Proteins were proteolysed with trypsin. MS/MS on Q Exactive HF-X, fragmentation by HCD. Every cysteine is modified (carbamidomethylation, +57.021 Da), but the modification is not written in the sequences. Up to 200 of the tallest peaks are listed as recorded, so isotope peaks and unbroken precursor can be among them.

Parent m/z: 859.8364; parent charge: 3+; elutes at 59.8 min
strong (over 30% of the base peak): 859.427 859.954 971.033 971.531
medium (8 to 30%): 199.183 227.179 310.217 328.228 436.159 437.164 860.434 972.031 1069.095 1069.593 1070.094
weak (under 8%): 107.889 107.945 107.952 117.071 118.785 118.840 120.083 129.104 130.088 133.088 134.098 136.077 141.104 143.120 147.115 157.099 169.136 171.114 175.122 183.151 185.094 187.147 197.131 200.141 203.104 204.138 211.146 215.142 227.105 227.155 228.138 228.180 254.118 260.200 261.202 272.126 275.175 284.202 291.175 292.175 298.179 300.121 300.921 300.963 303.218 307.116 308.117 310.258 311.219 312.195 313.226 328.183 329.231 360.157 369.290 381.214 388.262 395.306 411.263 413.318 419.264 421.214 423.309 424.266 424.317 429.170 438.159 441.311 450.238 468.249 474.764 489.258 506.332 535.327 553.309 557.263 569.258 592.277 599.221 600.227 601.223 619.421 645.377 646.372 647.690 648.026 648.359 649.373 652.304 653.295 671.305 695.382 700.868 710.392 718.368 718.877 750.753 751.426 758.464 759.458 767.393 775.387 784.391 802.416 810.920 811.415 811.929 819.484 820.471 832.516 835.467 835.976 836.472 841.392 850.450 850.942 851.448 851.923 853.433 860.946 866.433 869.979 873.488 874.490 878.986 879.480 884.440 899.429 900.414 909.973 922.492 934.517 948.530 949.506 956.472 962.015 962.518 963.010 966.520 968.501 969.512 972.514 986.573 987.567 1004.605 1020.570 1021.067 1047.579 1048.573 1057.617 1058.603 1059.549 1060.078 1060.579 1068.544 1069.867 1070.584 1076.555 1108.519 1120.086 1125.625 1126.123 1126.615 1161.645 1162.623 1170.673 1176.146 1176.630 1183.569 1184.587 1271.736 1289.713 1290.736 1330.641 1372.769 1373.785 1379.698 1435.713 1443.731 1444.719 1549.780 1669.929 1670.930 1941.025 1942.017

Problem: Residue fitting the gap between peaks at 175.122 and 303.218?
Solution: Subtraction gives 128.096, which matches the residue mass of lysine (K) (128.095).

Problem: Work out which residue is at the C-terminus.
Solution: Residue: arginine (R).

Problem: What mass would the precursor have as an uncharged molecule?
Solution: Computed: 2576.487 Da. Method: (m/z − 1.00728) × 3.

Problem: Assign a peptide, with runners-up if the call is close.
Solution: ILTLPVPSSPAETTLALDINEVKR
P(correct): 99%

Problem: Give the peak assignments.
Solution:
157.099 → PS-CO internal
169.136 → PV-CO internal
175.122 → y1
183.151 → LP-CO internal
185.094 → PS internal
187.147 → LT-CO internal
197.131 → PV internal
199.183 → a2
200.141 → IN-CO internal
203.104 → TT internal
211.146 → LP internal
215.142 → LT internal
227.179 → b2
228.138 → IN internal
228.180 → b2 M+1
254.118 → PSS-H2O internal
272.126 → PSS internal
303.218 → y2
310.217 → b3-H2O
311.219 → b3-H2O M+1
312.195 → TLP internal
328.228 → b3
329.231 → b3 M+1
411.263 → TLPV internal
413.318 → a4
423.309 → b4-H2O
441.311 → b4
468.249 → PVPSS internal
619.421 → b6-H2O
645.377 → y5
750.753 → y21³⁺
751.426 → y13²⁺
758.464 → y6
835.467 → y15²⁺
835.976 → y15²⁺ M+1
836.472 → y15²⁺ M+2
869.979 → y16-H2O²⁺
873.488 → y7
874.490 → y7 M+1
878.986 → y16²⁺
879.480 → y16²⁺ M+1
922.492 → y17²⁺
962.015 → y18-H2O²⁺
962.518 → y18-NH3²⁺
971.033 → y18²⁺
971.531 → y18²⁺ M+1
972.031 → y18²⁺ M+2
986.573 → y8
1020.570 → y19²⁺
1021.067 → y19²⁺ M+1
1057.617 → y9
1060.078 → y20-H2O²⁺
1060.579 → y20-H2O²⁺ M+1
1069.095 → y20²⁺
1069.593 → y20²⁺ M+1
1070.094 → y20²⁺ M+2
1125.625 → y21²⁺
1126.123 → y21²⁺ M+1
1126.615 → y21²⁺ M+2
1170.673 → y10
1176.146 → y22²⁺
1271.736 → y11
1372.769 → y12
1669.929 → y15
1670.930 → y15 M+1
1941.025 → y18
1942.017 → y18 M+1